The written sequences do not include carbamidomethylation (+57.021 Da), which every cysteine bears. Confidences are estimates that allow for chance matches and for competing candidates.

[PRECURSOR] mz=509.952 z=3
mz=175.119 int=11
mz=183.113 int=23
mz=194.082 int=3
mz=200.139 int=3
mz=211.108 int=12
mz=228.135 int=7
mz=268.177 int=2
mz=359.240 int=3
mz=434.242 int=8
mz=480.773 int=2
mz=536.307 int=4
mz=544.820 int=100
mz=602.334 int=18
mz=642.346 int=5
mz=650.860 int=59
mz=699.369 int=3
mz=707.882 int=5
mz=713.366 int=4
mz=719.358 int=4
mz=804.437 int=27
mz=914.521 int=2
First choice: LNPDKRPNSFLAR 0.99
Modifications: none | Calculated mass: 1526.8318 Da | Cleavages seen: 8 of 12 | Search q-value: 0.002 | Measured neutral mass: 1526.834 Da
Marked peaks:
175.12 y1
200.14 a2
211.11 b2-17
228.14 b2
359.24 y3
434.24 y11^3
480.77 y8^2
536.31 y9-17^2
544.82 y9^2
602.33 y10^2
642.35 y11-17^2
650.86 y11^2
699.37 y12-17^2
707.88 y12^2
804.44 y7

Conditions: enzyme=trypsin. Measured on Q Exactive HF.